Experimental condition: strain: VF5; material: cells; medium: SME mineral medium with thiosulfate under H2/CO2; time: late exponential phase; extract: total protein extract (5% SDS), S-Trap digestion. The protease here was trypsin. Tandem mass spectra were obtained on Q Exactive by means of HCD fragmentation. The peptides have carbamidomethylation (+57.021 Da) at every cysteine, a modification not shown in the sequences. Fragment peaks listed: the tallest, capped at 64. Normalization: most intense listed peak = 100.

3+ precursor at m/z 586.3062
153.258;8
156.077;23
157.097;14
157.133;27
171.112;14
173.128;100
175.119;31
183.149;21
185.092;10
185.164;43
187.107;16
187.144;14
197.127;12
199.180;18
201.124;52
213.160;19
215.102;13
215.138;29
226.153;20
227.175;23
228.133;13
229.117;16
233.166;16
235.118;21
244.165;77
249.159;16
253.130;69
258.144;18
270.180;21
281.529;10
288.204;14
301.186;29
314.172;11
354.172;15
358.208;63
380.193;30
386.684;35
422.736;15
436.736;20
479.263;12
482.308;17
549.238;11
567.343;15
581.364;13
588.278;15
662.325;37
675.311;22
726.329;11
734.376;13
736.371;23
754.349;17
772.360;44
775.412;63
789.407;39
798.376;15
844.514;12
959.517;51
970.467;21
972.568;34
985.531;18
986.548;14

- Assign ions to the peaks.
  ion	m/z
y1	156.077
y2	253.130
y3	354.172
y5	588.278
y6	675.311
y7	772.360
y7²⁺	386.684
b6	662.325
b7	775.412
b8²⁺	436.736
y2-H2O	235.118
y7-H2O	754.349
a2	183.149
internal PHAQD	549.238

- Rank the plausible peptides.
  LPHAQDLPLPSYATPH
Reliability: high, 99%

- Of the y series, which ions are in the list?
  y1, y2, y3, y5, y6 and y7.

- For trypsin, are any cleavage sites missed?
  No, none.

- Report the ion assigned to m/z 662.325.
  m/z: 662.325 | Ion: b6 | Description: the first 6 residues (LPHAQD), charge 1+

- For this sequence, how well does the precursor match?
  Theoretical m/z 586.3054; mass error +1.3 ppm.